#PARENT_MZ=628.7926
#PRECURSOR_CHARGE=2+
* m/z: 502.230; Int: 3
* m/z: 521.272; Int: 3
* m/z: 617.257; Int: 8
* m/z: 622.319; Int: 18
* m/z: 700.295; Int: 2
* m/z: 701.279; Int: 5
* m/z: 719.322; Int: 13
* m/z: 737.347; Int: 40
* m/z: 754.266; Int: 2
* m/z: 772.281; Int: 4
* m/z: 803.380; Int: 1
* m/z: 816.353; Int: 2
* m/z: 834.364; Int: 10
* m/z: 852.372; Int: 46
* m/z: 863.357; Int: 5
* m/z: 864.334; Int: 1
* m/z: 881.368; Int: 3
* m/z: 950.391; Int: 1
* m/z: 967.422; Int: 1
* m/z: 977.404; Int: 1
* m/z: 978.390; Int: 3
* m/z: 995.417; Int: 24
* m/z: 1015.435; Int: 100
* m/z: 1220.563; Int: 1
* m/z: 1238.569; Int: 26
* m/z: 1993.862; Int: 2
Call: QIYDDTYNPK (0.99)
Modified residues: none
Calculated monoisotopic mass: 1255.5721 Da
Precursor error: -1.1 ppm
Matched intensity: 78%
Cleavages seen: 5 of 9
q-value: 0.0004
Measured neutral mass: 1255.571 Da
Assignments: b4-H2O 502.230; y4 521.272; b5-H2O 617.257; y5 622.319; y6 737.347; y7-H2O 834.364; y7 852.372; b7-H2O 881.368; b8-H2O 995.417; y8 1015.435

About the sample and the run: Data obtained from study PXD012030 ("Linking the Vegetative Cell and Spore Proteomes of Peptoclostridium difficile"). Species sampled: Clostridioides difficile 630. Bead-beating lysis, reduction/alkylation, Lys-C/trypsin digestion, C18 desalting, ZIC-HILIC fractionation into 10 fractions; nanoLC C18 (120 min gradient) on Apex Ultra 7 T FT-ICR, data-dependent MS/MS; 15N metabolic labelling of vegetative cells. The sample: strain: 630; method: 15N metabolic labelling; ZIC-HILIC fractionation; nanoLC FT-ICR MS/MS. Peptides were generated by digestion with trypsin.